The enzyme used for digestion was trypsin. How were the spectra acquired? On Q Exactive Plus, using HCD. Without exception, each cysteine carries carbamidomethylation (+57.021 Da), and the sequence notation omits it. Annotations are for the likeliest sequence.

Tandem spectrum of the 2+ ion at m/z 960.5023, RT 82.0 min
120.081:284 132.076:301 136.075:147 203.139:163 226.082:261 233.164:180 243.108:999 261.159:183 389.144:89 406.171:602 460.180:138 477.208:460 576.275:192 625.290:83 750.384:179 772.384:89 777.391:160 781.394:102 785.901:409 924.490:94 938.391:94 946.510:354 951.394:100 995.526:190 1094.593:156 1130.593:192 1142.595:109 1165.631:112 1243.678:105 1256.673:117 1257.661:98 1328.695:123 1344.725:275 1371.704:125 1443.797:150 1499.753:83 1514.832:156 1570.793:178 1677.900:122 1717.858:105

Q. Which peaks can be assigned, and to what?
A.
120.081	Imm-F
136.075	Imm-Y
203.139	y2
226.082	b2-NH3
233.164	internal-FI-CO
243.108	b2
261.159	internal-FI
389.144	b3-NH3
406.171	b3
460.180	b4-NH3
477.208	b4
576.275	b5
625.290	internal-PNVDQA
750.384	b13++
777.391	b14-NH3++
785.901	b14++
946.510	b8
1130.593	y10
1243.678	y11
1256.673	b11
1344.725	y12
1371.704	b12
1443.797	y13
1499.753	b13
1514.832	y14
1570.793	b14
1677.900	y15
1717.858	b15

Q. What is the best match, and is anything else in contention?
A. NQYAVTIRPNVDQAFIA
Est. probability: 99%

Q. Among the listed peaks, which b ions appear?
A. b2, b3, b4, b5, b8, b11, b12, b13, b14 and b15.

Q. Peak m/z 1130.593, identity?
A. The identity of the m/z 1130.593 peak is y10: the last 10 residues (RPNVDQAFIA), charge 1+.